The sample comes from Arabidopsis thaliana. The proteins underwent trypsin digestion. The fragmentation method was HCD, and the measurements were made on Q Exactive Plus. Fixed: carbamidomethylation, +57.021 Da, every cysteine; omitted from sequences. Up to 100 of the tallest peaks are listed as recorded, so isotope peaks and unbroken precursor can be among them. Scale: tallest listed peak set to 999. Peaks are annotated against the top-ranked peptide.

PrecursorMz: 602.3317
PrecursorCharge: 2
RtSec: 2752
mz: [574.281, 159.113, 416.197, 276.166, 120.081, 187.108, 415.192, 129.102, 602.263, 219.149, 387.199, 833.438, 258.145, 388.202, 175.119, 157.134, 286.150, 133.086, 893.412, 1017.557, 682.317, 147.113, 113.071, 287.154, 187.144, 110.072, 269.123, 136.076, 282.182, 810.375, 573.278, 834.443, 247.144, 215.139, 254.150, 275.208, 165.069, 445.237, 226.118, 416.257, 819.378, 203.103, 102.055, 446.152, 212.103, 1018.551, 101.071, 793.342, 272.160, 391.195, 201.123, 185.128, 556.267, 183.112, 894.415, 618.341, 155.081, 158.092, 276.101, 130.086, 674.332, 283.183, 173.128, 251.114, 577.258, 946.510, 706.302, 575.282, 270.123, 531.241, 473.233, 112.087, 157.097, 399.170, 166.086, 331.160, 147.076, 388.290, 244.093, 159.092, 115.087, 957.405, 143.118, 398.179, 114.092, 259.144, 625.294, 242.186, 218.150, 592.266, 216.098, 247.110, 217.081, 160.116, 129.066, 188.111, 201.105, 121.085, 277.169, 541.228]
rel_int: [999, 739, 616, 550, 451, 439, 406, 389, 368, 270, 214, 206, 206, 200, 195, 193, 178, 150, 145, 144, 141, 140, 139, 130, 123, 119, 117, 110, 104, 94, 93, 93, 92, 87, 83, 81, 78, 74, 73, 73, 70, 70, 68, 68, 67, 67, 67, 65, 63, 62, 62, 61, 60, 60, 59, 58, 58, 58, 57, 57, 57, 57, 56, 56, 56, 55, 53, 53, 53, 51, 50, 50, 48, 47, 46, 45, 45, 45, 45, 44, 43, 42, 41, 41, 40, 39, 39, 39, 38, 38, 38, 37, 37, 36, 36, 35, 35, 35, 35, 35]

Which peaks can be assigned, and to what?
y(1) 147.113; y(2) 275.208; y(3) 388.290; y(5) 618.341; y(7) 833.438; y(9) 1017.557; b(2) 187.108; b(3) 258.145; y(1)-H2O 129.102; y(1)-NH3 130.086; a(2) 159.113; imm. Q 101.071; a(2) isotope 160.116; b(2) isotope 188.111; y(7) isotope 834.443

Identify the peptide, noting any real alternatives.
SVALSQDDLKK (99%)